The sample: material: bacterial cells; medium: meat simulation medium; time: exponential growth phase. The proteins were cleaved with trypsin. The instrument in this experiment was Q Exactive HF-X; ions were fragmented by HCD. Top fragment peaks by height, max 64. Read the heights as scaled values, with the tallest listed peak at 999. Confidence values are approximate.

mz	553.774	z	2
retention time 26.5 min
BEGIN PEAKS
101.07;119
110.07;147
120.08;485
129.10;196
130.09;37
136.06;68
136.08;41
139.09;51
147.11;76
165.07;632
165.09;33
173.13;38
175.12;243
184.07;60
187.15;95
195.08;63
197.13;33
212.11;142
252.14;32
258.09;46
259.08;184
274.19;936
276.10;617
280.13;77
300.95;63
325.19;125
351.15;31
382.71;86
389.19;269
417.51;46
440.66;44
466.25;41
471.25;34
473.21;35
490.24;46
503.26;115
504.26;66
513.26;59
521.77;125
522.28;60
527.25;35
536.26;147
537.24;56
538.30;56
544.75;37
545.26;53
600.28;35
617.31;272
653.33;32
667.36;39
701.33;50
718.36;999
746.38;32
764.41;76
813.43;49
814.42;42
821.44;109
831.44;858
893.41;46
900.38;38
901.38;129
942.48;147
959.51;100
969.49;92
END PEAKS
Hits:
- M(+15.99)QLTNNDVR (almost certain)
Chemical formula: C43H75N15O17S | Theoretical neutral mass: 1105.5186 Da | Cleavages seen: 7 of 8 | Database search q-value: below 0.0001 | Source protein: Phosphatase PAP2 family protein (KII88_02750, A0AB35FXY4) | Protein positions: 1-9 | Neutral mass: 1105.533 Da | Residues the ladder does not order: N6-D7
Annotated peaks: 175.12 [y1], 274.19 [y2], 503.26 [y4], 252.14 [y4++], 617.31 [y5], 718.36 [y6], 831.44 [y7], 959.51 [y8], 276.10 [b2], 389.19 [b3], 490.24 [b4], 600.28 [y5-NH3], 701.33 [y6-NH3], 813.43 [y7-H2O], 814.42 [y7-NH3], 942.48 [y8-NH3], 471.25 [y8-H2O++], 212.11 [b2-CH4SO], 258.09 [b2-H2O], 259.08 [b2-NH3], 325.19 [b3-CH4SO], 473.21 [b4-NH3], 521.77 [p-CH4SO++], 545.26 [p-NH3++], 101.07 [immonium Q]